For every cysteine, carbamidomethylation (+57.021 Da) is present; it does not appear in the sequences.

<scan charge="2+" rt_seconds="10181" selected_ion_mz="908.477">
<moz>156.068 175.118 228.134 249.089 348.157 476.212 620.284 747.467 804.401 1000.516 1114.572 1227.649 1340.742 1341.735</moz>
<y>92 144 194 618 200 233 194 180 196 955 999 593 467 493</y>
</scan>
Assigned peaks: y1 (175.118), y5 (620.284), y7 (804.401), y9 (1000.516), y10 (1114.572), y11 (1227.649), y12 (1340.742), b2 (249.089), b3 (348.157), b4 (476.212), internal VQ (228.134), y12+i (1341.735)
Peptide call: M[+15.9949]TVQLINPVAIEQGMR
ID confidence: almost certain
Mods: oxidation on M1; Calculated mass: 1814.9383 Da; Share of listed intensity explained: 95%; Bonds covered: 9 of 15; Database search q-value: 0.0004; Order taken from the database: M1-T2, P8-V9, A10-I11, E12-M15

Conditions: The sample: organism: Trichodesmium; material: colonies of mixed morphology; setting: open ocean surface, subtropical Atlantic; extract: SDS protein extract, tryptic digest. The proteins had been digested by trypsin. The instrument used was Q Exactive HF.